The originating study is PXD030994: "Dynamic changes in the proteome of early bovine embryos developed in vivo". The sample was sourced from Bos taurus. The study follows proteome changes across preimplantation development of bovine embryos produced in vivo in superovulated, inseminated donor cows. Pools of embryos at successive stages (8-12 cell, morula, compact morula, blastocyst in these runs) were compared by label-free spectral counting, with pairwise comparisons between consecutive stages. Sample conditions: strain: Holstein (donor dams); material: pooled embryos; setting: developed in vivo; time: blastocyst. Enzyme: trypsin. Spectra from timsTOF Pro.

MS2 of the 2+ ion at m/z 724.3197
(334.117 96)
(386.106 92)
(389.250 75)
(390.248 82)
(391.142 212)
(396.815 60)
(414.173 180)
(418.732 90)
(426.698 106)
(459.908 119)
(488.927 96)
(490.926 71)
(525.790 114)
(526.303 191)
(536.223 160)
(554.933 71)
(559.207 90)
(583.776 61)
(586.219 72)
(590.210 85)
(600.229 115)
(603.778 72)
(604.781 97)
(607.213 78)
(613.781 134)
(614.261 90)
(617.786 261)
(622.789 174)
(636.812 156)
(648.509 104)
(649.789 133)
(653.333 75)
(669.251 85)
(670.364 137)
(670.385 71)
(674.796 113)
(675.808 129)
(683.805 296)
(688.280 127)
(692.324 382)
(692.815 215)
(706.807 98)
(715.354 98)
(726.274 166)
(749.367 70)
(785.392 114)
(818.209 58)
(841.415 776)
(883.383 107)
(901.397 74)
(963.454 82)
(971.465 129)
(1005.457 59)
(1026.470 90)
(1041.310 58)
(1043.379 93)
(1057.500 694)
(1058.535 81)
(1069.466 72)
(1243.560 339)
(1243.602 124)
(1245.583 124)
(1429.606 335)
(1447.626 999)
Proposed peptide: GM[+15.9949]WSEGNGSHTIR
Assignment confidence: almost certain, 99%
Chemical formula: C59H90N20O21S | Mass error: -4.3 ppm | Explained intensity: 41% | Cleavages seen: 6 of 12 | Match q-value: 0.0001 | Source protein: Staphylococcal nuclease domain-containing protein 1 (SND1, Q863B3) | Species: Bos taurus | Precursor neutral mass: 1446.625 Da | Order taken from the database: G1-M2, S4-E5, G6-N7, G8-S9, T11-R13
Annotation: 1447.626 (p), 841.415 (y8), 1057.500 (y10), 692.324 (p-CH4SO(2+)), 391.142 (b3), 526.303 (y4), 414.173 (b4-CH4SO), 670.364 (y6), 613.781 (y11-NH3(2+)), 1243.602 (y11), 607.213 (b5), 389.250 (y3), 653.333 (y6-NH3)